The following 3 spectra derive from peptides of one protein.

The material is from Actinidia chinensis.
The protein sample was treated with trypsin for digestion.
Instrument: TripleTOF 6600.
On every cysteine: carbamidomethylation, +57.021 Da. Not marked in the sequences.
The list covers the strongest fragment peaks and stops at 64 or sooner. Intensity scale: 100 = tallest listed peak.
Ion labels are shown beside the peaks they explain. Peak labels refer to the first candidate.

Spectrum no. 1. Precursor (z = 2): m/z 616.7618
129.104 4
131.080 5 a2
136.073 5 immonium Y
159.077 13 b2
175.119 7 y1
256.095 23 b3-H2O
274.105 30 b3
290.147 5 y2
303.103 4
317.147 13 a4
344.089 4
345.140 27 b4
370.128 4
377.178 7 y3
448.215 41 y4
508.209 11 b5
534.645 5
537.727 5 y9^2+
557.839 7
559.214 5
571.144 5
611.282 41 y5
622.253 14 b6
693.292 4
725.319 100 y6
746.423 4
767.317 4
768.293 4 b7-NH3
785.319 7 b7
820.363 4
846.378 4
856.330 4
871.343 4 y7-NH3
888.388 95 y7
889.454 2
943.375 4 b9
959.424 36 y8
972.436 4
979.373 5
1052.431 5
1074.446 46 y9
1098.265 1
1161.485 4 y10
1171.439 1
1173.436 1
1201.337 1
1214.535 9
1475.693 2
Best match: ASDAYNYASDR, 0.99

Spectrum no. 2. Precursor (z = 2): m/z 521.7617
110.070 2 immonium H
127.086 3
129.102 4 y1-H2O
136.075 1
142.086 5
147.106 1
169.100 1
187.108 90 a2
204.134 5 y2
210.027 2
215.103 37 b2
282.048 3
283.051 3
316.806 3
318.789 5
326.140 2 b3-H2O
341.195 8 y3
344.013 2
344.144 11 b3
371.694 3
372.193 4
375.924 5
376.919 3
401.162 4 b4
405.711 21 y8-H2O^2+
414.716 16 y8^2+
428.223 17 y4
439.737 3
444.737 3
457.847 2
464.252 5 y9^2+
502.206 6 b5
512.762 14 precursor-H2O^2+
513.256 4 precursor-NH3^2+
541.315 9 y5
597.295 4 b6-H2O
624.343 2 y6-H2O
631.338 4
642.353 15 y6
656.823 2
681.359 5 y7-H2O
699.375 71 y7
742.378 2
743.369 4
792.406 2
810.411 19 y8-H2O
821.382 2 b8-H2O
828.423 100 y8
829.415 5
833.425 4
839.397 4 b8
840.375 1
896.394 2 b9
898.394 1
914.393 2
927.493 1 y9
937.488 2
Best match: DVEGTISHGK, 0.99

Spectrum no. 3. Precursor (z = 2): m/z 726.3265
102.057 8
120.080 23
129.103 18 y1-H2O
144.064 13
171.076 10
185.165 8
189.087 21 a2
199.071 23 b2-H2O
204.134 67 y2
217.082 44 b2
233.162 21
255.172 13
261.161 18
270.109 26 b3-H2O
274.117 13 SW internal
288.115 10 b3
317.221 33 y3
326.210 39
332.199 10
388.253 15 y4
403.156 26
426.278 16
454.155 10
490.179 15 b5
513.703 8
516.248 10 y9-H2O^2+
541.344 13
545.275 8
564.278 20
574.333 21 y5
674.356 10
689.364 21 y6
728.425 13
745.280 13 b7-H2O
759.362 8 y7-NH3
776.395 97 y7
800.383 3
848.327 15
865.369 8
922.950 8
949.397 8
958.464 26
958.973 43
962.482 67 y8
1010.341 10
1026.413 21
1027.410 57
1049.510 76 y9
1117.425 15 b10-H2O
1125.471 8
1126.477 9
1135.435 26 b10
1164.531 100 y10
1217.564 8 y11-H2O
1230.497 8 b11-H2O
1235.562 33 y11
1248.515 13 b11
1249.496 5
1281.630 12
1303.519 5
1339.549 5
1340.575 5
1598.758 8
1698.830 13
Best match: DTADSWSDWAIGK, 0.99
Likely interfering peptide: FIAFVSTEAETDHPEIELK (3+), giving b2 261.16, b3 332.20, y6 728.43, y11 1281.63, y14 1598.76

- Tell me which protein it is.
  Late embryogenesis abundant protein like (CEY00_Acc00999, A0A2R6S2H9).

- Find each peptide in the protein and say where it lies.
  DTADSWSDWAIGK (57-69), DVEGTISHGK (156-165), ASDAYNYASDR (205-215).

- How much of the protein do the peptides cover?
  34 of the 266 residues, or 13%.